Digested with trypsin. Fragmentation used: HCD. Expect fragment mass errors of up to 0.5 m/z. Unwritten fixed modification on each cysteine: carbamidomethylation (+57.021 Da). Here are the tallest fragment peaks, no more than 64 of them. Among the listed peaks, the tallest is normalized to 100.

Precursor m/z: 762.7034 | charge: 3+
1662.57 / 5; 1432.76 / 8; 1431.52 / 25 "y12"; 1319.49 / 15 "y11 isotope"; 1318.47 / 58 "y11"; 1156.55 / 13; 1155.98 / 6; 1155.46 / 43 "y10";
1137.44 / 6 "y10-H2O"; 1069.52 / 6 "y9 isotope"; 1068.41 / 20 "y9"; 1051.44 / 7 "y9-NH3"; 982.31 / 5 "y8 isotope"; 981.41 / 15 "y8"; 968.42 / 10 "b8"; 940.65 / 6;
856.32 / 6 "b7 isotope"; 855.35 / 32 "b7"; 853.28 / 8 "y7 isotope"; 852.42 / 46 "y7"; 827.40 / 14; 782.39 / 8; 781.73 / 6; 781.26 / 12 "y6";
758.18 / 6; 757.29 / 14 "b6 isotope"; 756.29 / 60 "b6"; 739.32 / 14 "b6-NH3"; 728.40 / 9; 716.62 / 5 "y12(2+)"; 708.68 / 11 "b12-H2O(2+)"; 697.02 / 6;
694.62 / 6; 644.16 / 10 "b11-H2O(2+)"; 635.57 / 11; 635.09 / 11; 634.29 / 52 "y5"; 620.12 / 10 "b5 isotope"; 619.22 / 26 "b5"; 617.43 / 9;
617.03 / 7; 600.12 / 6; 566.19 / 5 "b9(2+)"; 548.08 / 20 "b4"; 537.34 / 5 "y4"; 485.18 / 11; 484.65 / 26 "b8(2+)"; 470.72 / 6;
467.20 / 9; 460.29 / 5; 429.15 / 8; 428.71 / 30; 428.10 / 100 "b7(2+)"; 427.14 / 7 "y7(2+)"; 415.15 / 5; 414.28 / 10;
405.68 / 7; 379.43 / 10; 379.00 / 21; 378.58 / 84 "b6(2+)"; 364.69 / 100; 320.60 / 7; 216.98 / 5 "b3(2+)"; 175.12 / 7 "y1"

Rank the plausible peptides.
FREDAHVLYSSEAFPTNFR 99%

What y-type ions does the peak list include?
y1, y4, y5, y6, y7, y8, y9, y10, y11 and y12.